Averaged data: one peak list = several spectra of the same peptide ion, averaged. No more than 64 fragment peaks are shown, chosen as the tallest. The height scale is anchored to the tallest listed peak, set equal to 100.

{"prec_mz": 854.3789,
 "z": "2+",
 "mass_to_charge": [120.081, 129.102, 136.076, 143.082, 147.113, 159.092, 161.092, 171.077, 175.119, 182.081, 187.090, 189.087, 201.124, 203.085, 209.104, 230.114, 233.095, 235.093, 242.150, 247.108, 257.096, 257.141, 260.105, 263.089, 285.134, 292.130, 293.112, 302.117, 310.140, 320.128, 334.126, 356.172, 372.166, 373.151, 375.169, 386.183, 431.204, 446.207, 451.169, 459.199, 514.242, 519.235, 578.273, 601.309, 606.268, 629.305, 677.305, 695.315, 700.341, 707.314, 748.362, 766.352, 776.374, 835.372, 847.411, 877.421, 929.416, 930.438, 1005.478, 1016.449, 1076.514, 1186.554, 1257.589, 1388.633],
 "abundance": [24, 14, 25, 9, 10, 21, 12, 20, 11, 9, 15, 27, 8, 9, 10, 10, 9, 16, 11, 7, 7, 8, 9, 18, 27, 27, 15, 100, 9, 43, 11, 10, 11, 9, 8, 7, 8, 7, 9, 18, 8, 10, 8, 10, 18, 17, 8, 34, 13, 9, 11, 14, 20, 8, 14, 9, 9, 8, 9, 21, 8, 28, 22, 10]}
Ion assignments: 182.081: y1, 310.140: y2, 695.315: y5, 766.352: y6, 929.416: y7, 1016.449: y8, 1186.554: y10, 1257.589: y11, 629.305: y11 2+, 1388.633: y12, 189.087: b2, 320.128: b3, 451.169: b4, 293.112: y2-NH3, 677.305: y5-H2O, 171.077: b2-H2O, 302.117: b3-H2O, 161.092: a2, 292.130: a3, 201.124: internal LS, 203.085: internal MA, 209.104: internal AH, 230.114: internal TQ, 233.095: internal TM, 235.093: internal MM-CO, 242.150: internal AGL, 257.141: internal HF-CO, 260.105: internal MAG, 263.089: internal MM, 285.134: internal HF, 334.126: internal MMA, 356.172: internal AHF, 372.166: internal YAH, 386.183: internal HFT, 459.199: internal SYAH, 514.242: internal HFTQ, 519.235: internal YAHF, 120.081: immonium F, 136.076: immonium Y
Likeliest peptide: STMMAGLSYAHFTQY
Probability correct: 0.99
Close rivals: none
PTMs: none; Elemental formula: C76H110N18O23S2; Explained intensity: 72%; Bond coverage: 10 of 14; Protein match: MltA-interacting protein (mipA, P0A908); Position in protein: 107-121; Residues the ladder does not order: S1-T2, G6-L7, H11-T13

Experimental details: The material is from Escherichia coli. Fragmentation mode: HCD.